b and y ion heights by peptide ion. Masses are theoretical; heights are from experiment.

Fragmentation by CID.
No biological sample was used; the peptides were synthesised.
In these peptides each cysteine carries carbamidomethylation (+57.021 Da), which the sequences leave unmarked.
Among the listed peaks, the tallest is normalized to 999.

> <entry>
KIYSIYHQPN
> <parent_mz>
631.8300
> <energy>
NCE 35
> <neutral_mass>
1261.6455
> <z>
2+
#m/z,RelativeIntensity,label
1033.547,999,b8
230.114,419,y2
1021.474,386,y8
905.488,361,b7
605.366,280,b5
658.294,276,y5
565.803,257,b9++
517.277,227,b8++
1134.558,213,y9
858.410,172,y7
768.429,110,b6
495.231,101,y4
771.378,63,y6
405.250,53,b3
358.172,53,y3
242.186,51,b2
567.783,50,y9++
492.282,42,b4
511.241,15,y8++
386.193,10,y6++
453.248,7,b7++
1130.599,4,b9
303.186,1,b5++

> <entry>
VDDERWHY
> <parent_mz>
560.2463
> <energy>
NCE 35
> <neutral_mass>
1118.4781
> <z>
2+
#m/z,RelativeIntensity,label
469.709,999,b7++
453.199,759,y6++
395.685,348,y5++
510.712,235,y7++
938.411,194,b7
801.353,129,b6
182.081,124,y1
790.363,103,y5
661.320,95,y4
905.390,88,y6
319.140,83,y2
615.273,64,b5
505.219,62,y3
330.130,62,b3
215.103,42,b2
459.172,40,b4
1020.417,30,y7
331.164,26,y4++
401.180,9,b6++
308.140,5,b5++

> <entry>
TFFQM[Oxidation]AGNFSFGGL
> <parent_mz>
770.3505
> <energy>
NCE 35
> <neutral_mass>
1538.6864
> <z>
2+
#m/z,RelativeIntensity,label
1060.456,999,b9
742.323,985,b6
480.245,760,y5
798.378,735,y8
869.415,712,y9
627.314,656,y6
671.286,643,b5
1016.451,619,y10
1294.556,613,b11
1147.488,565,b10
913.387,478,b8
1144.509,438,y11
393.213,385,y4
741.357,382,y7
799.344,362,b7
524.250,299,b4
396.192,218,b3
246.145,177,y3
1351.578,102,b12
249.123,92,b2
1408.599,83,b13
1291.578,22,y12

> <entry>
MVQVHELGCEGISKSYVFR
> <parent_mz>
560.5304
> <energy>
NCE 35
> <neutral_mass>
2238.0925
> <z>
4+
#m/z,RelativeIntensity,label
703.358,999,y18+++
670.335,977,y17+++
671.351,593,y5
548.940,355,y14+++
701.843,301,y12++
594.626,135,y15+++
528.795,126,y9++
231.116,81,b2
758.385,71,y13++
593.317,67,y10++
822.906,63,y14++
527.744,60,b9++
584.319,53,y4
891.436,44,y15++
673.332,40,y11++
359.175,25,b3
419.218,24,b7++
421.256,24,y3
505.926,23,y13+++
443.743,23,y7++
449.224,22,y11+++
468.231,20,y12+++
458.243,20,b4
620.776,18,b11++
362.676,18,b6++
523.590,17,b14+++
940.970,15,y16++
639.978,15,b17+++
592.265,13,b10++
322.187,12,y2
677.318,12,b12++
799.446,12,y6
298.155,12,b5++
500.285,12,y8++
720.834,11,b13++
724.345,11,b6
894.450,11,b8
837.429,11,b7
784.882,11,b14++
886.478,11,y7
400.227,10,y6++
1054.481,8,b9
1054.533,8,y18++
689.001,8,b18+++
828.398,7,b15++
606.955,7,b16+++
336.179,7,y5++
161.597,5,y2++
909.929,4,b16++
211.132,4,y3++
175.119,4,y1
267.154,2,y6+++
1056.584,2,y9
296.164,2,y7+++
1240.545,1,b11
999.562,1,y8
1440.661,1,b13
1032.998,1,b18++
1345.657,1,y11
1185.626,1,y10

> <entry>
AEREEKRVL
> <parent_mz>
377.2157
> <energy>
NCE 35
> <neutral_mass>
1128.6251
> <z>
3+
#m/z,RelativeIntensity,label
486.231,999,b4
322.708,864,y5++
529.801,443,y8++
465.280,390,y7++
387.229,185,y6++
387.271,185,y3
258.187,153,y4++
615.273,120,b5
450.238,97,b7++
515.366,95,y4
357.188,93,b3
499.773,80,b8++
201.087,60,b2
132.102,40,y1
231.170,23,y2
243.619,14,b4++
644.409,10,y5
308.140,8,b5++
773.452,4,y6
179.098,4,b3++
743.368,3,b6
194.139,1,y3++

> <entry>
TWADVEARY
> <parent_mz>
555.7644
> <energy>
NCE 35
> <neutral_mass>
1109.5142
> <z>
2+
#m/z,RelativeIntensity,label
288.134,999,b2
465.227,772,b8++
538.262,563,y4
409.219,234,y3
359.171,189,b3
474.198,166,b4
505.241,112,y8++
338.182,90,y2
182.081,68,y1
412.201,7,y7++
319.169,4,y5++

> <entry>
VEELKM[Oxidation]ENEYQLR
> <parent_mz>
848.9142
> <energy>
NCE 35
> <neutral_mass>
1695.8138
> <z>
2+
#m/z,RelativeIntensity,label
1098.488,999,y8
670.337,592,y10++
734.859,486,y11++
951.453,441,y7
822.410,390,y6
579.325,316,y4
1226.583,254,y9
613.795,215,y9++
471.245,192,b4
358.161,175,b3
708.367,156,y5
799.380,154,y12++
875.418,110,b7
416.262,106,y3
1118.503,99,b9
746.375,99,b6
1339.667,69,y10
599.340,61,b5
288.203,56,y2
1281.567,56,b10
1522.709,54,b12
989.461,52,b8
1409.625,41,b11
1468.710,33,y11
761.858,20,b12++
549.748,10,y8++
705.316,8,b11++
438.213,5,b7++
476.230,3,y7++
411.709,1,y6++
1597.753,1,y12

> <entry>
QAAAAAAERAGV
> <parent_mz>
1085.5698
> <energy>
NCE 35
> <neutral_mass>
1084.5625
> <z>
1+
#m/z,RelativeIntensity,label
968.491,999,b11
840.432,871,b9
402.246,656,y4
886.474,351,y10
911.469,265,b10
815.437,197,y9
744.400,183,y8
673.363,139,y7
957.511,125,y11
684.331,116,b8
602.326,102,y6
555.289,82,b7
484.251,70,b6
413.214,64,b5
342.177,41,b4
531.289,35,y5

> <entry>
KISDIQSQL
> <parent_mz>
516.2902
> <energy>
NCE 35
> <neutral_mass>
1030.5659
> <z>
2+
#m/z,RelativeIntensity,label
685.388,999,b6
557.329,778,b5
450.743,507,b8++
900.479,415,b8
475.251,392,y4
347.193,378,y3
772.420,274,b7
386.714,206,b7++
444.245,188,b4
242.186,152,b2
329.218,112,b3
790.394,103,y7
343.198,84,b6++
588.335,77,y5
260.160,77,y2
703.362,62,y6
903.478,7,y8
279.168,5,b5++
222.626,1,b4++

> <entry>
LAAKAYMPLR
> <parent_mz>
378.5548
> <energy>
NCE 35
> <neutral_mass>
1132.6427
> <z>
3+
#m/z,RelativeIntensity,label
475.268,999,y8++
510.787,584,y9++
385.256,529,y3
193.132,159,y3++
185.128,132,b2
618.361,112,b6
175.119,67,y1
749.401,67,b7
288.203,54,y2
750.397,43,y6
516.296,39,y4
258.652,27,y4++
340.183,26,y5++
309.684,25,b6++
423.731,23,b8++
439.749,16,y7++
679.360,15,y5
455.298,10,b5
384.261,9,b4
256.166,7,b3
228.152,6,b5++
480.273,2,b9++

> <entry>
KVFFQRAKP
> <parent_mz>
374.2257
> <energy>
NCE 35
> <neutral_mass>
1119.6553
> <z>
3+
#m/z,RelativeIntensity,label
496.787,999,y8++
447.253,573,y7++
503.303,191,b8++
116.071,117,y1
877.504,66,b7
439.256,60,b7++
746.431,19,y6
599.362,12,y5
228.171,12,b2
650.366,11,b5
522.307,10,b4
300.185,8,y5++
471.304,7,y4
244.166,6,y2
403.737,5,b6++
315.203,5,y3
373.719,5,y6++
236.156,1,y4++
893.499,1,y7
261.657,1,b4++
806.467,1,b6
188.123,1,b3++
375.239,1,b3